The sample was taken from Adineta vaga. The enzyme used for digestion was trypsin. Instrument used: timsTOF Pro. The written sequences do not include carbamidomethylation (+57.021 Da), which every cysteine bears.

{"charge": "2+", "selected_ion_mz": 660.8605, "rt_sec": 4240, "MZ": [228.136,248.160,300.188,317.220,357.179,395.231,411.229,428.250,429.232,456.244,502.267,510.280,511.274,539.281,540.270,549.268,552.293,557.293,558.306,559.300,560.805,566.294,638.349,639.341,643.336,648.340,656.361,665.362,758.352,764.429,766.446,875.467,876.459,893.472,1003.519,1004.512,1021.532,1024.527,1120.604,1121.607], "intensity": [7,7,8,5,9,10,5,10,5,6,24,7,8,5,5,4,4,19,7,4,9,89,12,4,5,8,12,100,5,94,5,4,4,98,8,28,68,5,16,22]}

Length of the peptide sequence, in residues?
Length: 12 residues.

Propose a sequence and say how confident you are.
1. SLVQEVVGNFTK (prob. 99%)

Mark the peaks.
m/z 248.16: y2
m/z 395.23: y3
m/z 566.29: y5
m/z 665.36: y6
m/z 764.43: y7
m/z 893.47: y8
m/z 1021.53: y9
m/z 511.27: y9 2+
m/z 1120.60: y10
m/z 560.81: y10 2+
m/z 300.19: b3
m/z 428.25: b4
m/z 557.29: b5
m/z 656.36: b6
m/z 549.27: y5-NH3
m/z 648.34: y6-NH3
m/z 875.47: y8-H2O
m/z 1003.52: y9-H2O
m/z 1004.51: y9-NH3
m/z 502.27: y9-H2O 2+
m/z 552.29: y10-NH3 2+
m/z 539.28: b5-H2O
m/z 540.27: b5-NH3
m/z 638.35: b6-H2O
m/z 639.34: b6-NH3
m/z 228.14: internal VQ
m/z 357.18: internal VQE
m/z 456.24: internal VQEV
m/z 1121.61: y10 iso1

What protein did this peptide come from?
U5 small nuclear ribonucleoprotein 200 kDa helicase (EDS130_LOCUS23231, A0A814TKL7, Adineta ricciae), residues 549 to 560 (other genes whose proteins hold it: 9).

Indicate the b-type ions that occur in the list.
b3, b4, b5 and b6.